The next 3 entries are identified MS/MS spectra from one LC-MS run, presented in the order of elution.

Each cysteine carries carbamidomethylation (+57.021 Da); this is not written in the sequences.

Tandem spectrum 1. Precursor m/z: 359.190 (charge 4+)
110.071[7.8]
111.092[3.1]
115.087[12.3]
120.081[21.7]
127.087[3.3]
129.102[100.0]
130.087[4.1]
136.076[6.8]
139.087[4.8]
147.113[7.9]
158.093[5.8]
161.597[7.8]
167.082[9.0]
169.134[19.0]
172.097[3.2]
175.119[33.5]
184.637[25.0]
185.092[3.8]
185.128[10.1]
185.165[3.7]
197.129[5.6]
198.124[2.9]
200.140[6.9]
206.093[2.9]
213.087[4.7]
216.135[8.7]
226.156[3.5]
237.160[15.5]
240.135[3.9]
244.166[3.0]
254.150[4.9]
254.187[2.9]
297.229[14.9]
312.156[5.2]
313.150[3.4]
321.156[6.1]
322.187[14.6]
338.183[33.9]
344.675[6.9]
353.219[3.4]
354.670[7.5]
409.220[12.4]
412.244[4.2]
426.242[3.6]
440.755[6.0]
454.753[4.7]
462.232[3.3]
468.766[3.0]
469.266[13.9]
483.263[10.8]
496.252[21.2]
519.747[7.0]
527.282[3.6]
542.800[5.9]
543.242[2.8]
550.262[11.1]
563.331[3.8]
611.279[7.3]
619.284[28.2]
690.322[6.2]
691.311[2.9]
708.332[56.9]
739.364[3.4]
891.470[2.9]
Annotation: 175.12 y(1); 338.18 y(2); 409.22 y(3); 496.25 y(4); 611.28 y(5); 708.33 y(6); 354.67 y(6)++; 462.23 y(8)++; 519.75 y(9)++; 200.14 b(2); 158.09 y(1)-NH3; 321.16 y(2)-NH3; 690.32 y(6)-H2O; 691.31 y(6)-NH3; 312.16 PVN(deam) internal; 527.28 PVN(deam)SK internal; 136.08 immonium Y
Proposed sequence: AKPVN(deam)SKPDSAYR [0.98]
Bonds covered: 9 of 12; From protein: Fatty acid CoA ligase Acsl3 (ACSL3, O95573); Location: 57-69

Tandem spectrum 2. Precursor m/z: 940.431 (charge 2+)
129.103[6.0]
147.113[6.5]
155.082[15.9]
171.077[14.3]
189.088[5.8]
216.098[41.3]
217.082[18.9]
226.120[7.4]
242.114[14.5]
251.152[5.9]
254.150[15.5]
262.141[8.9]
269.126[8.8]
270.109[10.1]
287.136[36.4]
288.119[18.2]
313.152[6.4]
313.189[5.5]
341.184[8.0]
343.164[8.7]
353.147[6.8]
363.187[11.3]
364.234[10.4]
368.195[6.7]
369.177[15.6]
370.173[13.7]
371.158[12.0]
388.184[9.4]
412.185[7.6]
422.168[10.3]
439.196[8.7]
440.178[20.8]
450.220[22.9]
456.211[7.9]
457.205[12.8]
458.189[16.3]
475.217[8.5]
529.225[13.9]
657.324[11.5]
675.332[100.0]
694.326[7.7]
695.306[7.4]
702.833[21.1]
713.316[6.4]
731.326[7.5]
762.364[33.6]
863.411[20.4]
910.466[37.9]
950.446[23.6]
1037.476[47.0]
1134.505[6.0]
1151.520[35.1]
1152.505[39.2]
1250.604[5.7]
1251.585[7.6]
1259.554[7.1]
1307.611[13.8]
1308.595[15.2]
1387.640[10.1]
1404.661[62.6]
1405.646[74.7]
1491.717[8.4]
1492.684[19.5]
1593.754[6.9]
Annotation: 147.11 y(1); 262.14 y(2); 363.19 y(3); 450.22 y(4); 675.33 y(6); 762.36 y(7); 863.41 y(8); 950.45 y(9); 1037.48 y(10); 1152.51 y(11); 1308.60 y(13); 1405.65 y(14); 1492.68 y(15); 216.10 b(2); 287.14 b(3); 388.18 b(4); 475.22 b(5); 129.10 y(1)-H2O; 657.32 y(6)-H2O; 1387.64 y(14)-H2O; 694.33 y(14)-H2O++; 269.13 b(3)-H2O; 270.11 b(3)-NH3; 370.17 b(4)-H2O; 371.16 b(4)-NH3; 457.21 b(5)-H2O; 458.19 b(5)-NH3; 155.08 PG internal; 171.08 TS-H2O internal; 189.09 TS internal; 217.08 TD internal; 226.12 PQ internal; 242.11 SPG internal; 254.15 PGV internal; 313.15 SPQ internal; 341.18 SPGV internal; 343.16 TSPG internal; 369.18 PGVN(deam) internal; 456.21 PGVN(deam)S internal; 529.23 PQSTD internal
Proposed sequence: TNATSPGVN(deam)SSTSPQSTDK [0.95]
Bonds covered: 15 of 18; From protein: SLIT-ROBO Rho GTPase-activating protein 2 (SRGAP2, O75044); Location: 1049-1067

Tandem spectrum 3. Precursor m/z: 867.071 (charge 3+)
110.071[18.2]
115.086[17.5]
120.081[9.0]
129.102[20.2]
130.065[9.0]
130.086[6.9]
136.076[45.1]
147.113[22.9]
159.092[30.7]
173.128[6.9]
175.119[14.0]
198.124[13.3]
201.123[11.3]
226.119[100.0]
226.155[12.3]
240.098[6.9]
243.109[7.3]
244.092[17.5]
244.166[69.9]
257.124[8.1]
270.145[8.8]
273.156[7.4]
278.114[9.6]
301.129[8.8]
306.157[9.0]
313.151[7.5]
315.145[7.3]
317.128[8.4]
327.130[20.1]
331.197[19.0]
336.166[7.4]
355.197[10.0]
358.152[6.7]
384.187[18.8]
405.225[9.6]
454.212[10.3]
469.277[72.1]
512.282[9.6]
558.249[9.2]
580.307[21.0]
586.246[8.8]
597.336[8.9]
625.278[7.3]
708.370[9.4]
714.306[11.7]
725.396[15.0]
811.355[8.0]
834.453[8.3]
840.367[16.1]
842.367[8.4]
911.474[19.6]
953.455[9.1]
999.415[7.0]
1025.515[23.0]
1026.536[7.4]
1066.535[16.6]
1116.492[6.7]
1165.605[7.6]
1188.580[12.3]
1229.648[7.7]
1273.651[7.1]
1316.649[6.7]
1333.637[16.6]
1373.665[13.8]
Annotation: 147.11 y(1); 244.17 y(2); 469.28 y(4); 597.34 y(5); 725.40 y(6); 911.47 y(7); 1025.52 y(8); 1188.58 y(9); 1316.65 y(11); 1373.67 y(12); 384.19 b(4); 129.10 y(1)-H2O; 130.09 y(1)-NH3; 226.16 y(2)-H2O; 355.20 y(3)-NH3; 580.31 y(5)-NH3; 708.37 y(6)-NH3; 198.12 PQ-CO internal; 226.12 PQ internal; 243.11 QGG internal; 257.12 QQ internal; 278.11 YN internal; 301.13 NW internal; 313.15 SPQ internal; 315.15 WQ internal; 358.15 GGGW internal; 454.21 PQPM internal; 586.25 PMGGGW internal; 136.08 immonium Y; 159.09 immonium W
Proposed sequence: ASPQPMGGGWQQGGAYNWQQPQPK as its M+1 isotope [0.90]
Bonds covered: 11 of 23; From protein: Auxilin (DNAJC6, O75061); Location: 713-736

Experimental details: Species sampled: Homo sapiens. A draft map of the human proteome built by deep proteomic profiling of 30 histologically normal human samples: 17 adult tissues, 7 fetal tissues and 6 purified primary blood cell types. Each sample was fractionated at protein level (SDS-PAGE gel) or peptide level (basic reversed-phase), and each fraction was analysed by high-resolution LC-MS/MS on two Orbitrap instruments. Recorded for this sample: clinical group: histologically normal; time: adult; material: frontal cortex; extract: basic reversed-phase peptide fractionation; method: basic reversed-phase fractionation, LTQ Orbitrap Elite; fraction: 11. The digest was prepared with trypsin. The method of fragmentation was HCD.